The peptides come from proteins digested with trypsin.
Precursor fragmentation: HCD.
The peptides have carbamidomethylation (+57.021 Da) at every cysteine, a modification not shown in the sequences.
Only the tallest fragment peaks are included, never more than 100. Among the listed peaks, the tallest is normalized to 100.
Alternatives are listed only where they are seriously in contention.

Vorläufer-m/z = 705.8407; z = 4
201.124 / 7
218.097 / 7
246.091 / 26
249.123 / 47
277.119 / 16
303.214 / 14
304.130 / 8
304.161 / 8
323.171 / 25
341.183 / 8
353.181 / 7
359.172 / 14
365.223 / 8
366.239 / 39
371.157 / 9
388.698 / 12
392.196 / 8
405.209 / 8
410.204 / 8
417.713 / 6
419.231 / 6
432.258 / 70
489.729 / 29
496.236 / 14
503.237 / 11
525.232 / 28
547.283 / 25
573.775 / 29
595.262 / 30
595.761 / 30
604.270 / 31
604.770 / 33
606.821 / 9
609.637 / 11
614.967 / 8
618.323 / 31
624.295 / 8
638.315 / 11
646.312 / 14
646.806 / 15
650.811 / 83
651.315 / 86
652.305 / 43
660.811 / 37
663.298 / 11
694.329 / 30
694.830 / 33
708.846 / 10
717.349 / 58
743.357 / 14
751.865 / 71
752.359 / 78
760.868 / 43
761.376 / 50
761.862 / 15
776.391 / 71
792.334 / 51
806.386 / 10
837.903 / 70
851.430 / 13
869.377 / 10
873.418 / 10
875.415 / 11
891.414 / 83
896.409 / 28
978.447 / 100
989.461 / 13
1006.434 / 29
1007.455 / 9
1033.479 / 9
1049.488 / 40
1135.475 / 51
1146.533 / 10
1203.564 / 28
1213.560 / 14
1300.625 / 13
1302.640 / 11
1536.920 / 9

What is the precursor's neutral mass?
The calculation (m/z − 1.00728) × 4 returns 2819.334 Da.

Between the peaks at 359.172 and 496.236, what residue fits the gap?
The gap equals 137.064 and corresponds to histidine (H), which has a residue mass of 137.059.

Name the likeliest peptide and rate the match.
NMLHQSNAHSSILSPGPASDASADERK
P(correct): 0.99
Close rivals: none in contention

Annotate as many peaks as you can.
201.124 is int. SI, 218.097 is a2, 246.091 is b2, 303.214 is y2, 323.171 is int. PGPA, 353.181 is y6²⁺, 359.172 is b3, 371.157 is int. PASD, 388.698 is y7²⁺, 410.204 is int. PGPAS, 432.258 is y3, 489.729 is y9²⁺, 496.236 is b4, 525.232 is int. PGPASD, 547.283 is y4, 573.775 is y11²⁺, 595.262 is b11-H2O²⁺, 595.761 is b11-NH3²⁺, 604.270 is b11²⁺, 604.770 is b11²⁺ iso1, 614.967 is b18³⁺, 618.323 is y5, 624.295 is b5, 650.811 is y13²⁺, 651.315 is y13²⁺ iso1, 652.305 is b12-NH3²⁺, 660.811 is b12²⁺, 694.329 is y14²⁺, 694.830 is y14²⁺ iso1, 708.846 is b13-NH3²⁺, 717.349 is b13²⁺, 751.865 is b14-H2O²⁺, 752.359 is b14-NH3²⁺, 760.868 is b14²⁺, 761.376 is b14²⁺ iso1, 776.391 is y7, 837.903 is b16²⁺, 873.418 is y8-H2O, 891.414 is y8, 896.409 is b8, 978.447 is y9, 1033.479 is b9, 1049.488 is y10, 1146.533 is y11, 1203.564 is y12, 1300.625 is y13

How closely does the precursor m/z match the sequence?
Theoretical m/z 705.8387; mass error +2.8 ppm.

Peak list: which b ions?
b2, b3, b4, b5, b8, b9, b11, b12, b13, b14, b16 and b18.

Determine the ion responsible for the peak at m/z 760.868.
m/z 760.868 is identified as b14²⁺, representing the first 14 residues (NMLHQSNAHSSILS), charge 2+.